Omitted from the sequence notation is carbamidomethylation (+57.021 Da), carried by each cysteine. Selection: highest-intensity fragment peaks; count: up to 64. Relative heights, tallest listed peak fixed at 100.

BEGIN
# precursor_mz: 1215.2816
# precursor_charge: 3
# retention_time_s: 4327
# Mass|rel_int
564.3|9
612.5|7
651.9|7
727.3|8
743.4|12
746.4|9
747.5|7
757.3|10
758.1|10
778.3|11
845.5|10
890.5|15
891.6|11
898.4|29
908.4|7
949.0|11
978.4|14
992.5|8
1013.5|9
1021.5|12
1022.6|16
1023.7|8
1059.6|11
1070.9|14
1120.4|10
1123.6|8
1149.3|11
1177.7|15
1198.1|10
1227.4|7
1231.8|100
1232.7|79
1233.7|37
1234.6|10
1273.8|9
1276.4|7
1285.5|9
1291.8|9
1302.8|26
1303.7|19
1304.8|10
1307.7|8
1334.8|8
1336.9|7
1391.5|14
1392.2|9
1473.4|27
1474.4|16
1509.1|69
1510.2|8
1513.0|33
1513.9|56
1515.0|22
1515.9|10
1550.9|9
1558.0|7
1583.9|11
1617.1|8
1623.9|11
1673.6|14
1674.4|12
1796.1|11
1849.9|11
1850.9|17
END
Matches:
* VTVNDVAYDVDVDVDKTPN(+0.98)APLAPIMFGGGSGPALK (favoured)
Measured neutral mass: 3642.823 Da
Fragment matches: 1231.8 (y13); 1232.7 (y13+i); 1509.1 (y30²⁺); 1513.0 (y16); 898.4 (y19²⁺); 1473.4 (y29²⁺); 1302.8 (y14); 1303.7 (y14+i); 1177.7 (y24²⁺); 890.5 (y10); 1070.9 (y22²⁺); 1021.5 (y11); 743.4 (y9); 949.0 (y20²⁺); 1796.1 (y19); 1583.9 (y17); 1059.6 (b10-NH3); 1120.4 (y23²⁺); 1198.1 (b23-H2O²⁺); 845.5 (b8-NH3); 757.3 (y16²⁺); 1013.5 (y21²⁺); 1392.2 (y28²⁺); 612.5 (y7-NH3); 651.9 (y14²⁺); 1227.4 (y25²⁺)

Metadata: Sample from Cutibacterium granulosum DSM 20700. The protease used was trypsin. Measured on Orbitrap Fusion Lumos (CID). Fragment tolerance: 0.5 m/z.